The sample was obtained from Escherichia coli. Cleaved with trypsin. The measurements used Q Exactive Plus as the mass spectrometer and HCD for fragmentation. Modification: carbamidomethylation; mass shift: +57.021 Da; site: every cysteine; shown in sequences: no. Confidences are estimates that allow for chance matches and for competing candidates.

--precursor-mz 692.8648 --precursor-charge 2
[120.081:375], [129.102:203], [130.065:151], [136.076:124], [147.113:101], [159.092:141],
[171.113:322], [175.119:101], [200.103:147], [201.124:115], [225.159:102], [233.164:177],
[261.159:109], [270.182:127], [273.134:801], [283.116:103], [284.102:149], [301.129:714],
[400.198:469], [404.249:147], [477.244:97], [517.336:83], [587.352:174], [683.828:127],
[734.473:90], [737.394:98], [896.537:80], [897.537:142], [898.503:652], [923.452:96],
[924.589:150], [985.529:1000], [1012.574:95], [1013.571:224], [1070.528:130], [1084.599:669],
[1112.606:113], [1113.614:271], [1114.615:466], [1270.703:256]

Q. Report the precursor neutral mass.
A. Taking the proton mass 1.00728 off the m/z and then multiplying by 2 gives 1383.715 Da.

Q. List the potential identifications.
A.
1. NWVSPVDAIVER, firm

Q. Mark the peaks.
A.
imm. W: 159.092
y1: 175.119
a2: 273.134
b2-H2O: 283.116
b2-NH3: 284.102
b2: 301.129
b3: 400.198
y5: 587.352
y8: 898.503
y9: 985.529
y10: 1084.599

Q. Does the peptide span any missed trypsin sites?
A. Zero missed sites.